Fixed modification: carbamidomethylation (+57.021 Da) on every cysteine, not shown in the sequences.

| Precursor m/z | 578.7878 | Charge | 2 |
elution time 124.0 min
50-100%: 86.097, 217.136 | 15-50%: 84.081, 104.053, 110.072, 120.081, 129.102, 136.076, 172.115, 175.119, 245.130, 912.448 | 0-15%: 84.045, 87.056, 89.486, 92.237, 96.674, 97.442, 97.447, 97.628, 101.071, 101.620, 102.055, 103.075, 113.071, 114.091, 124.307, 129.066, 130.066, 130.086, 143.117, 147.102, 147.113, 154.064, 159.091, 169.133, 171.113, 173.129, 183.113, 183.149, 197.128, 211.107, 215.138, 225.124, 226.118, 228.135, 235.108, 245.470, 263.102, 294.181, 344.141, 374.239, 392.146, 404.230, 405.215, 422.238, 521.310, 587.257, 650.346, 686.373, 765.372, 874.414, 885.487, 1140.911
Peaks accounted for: 147.113 y1 | 294.181 y2 | 422.238 y3 | 521.310 y4 | 650.346 y5 | 765.372 y6 | 912.448 y7 | 245.130 b2 | 129.102 y1-H2O | 130.086 y1-NH3 | 404.230 y3-H2O | 405.215 y3-NH3 | 217.136 a2 | 228.135 int VQ | 235.108 int FD-CO | 263.102 int FD | 344.141 int DEV | 392.146 int FDE | 84.045 imm. E-H2O | 84.081 imm. K-NH3 | 86.097 imm. L/I | 101.071 imm. Q | 102.055 imm. E | 104.053 imm. M | 120.081 imm. F
Candidate: MLFDEVQFK (prob. 99%)
Mods: none; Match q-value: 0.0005; Protein: Nesprin-1 (Syne1, Q6ZWR6); Neutral mass: 1155.561 Da; Stretches of unproven order: M1-L2

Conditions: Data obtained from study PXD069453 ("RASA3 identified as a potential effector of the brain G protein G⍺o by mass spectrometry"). organism=Mus musculus. Experimental condition: material: whole brain lysate immunoprecipitate; treatment: anti-Gαo IP, GDP; dose: 100 µM nucleotide; extract: gel plug in-gel tryptic digest. Protein digestion was performed with trypsin. For these measurements the instrument was Q Exactive Plus and fragmentation was done by HCD.